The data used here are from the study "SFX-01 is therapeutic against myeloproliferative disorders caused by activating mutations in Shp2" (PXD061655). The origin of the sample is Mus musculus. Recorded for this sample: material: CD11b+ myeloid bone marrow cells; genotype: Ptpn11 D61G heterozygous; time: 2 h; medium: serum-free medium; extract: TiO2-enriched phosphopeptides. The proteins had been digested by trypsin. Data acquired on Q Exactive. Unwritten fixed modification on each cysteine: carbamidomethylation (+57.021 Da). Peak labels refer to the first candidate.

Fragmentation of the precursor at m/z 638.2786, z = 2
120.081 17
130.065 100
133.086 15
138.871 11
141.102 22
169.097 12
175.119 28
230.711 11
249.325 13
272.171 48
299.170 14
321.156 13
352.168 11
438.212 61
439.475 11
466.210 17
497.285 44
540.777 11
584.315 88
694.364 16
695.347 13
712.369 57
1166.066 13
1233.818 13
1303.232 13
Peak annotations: 141.102 int. PA-CO, 169.097 int. PA, 175.119 y(1), 272.171 y(2), 466.210 b(4)-H3PO4, 497.285 y(5), 584.315 y(6), 694.364 y(7)-H2O, 695.347 y(7)-NH3, 712.369 y(7)
Candidate: (pyro)-QWS(ph)VQSGPAPR (confidence 99%)
Modified residues: cyclisation to pyroglutamate on the N-terminus and phosphorylation on S3
Molecular formula: C53H79N16O19P
Precursor mass error: -1.5 ppm
Explained intensity: 51%
Bonds covered: 5 of 10
Measured neutral mass: 1274.543 Da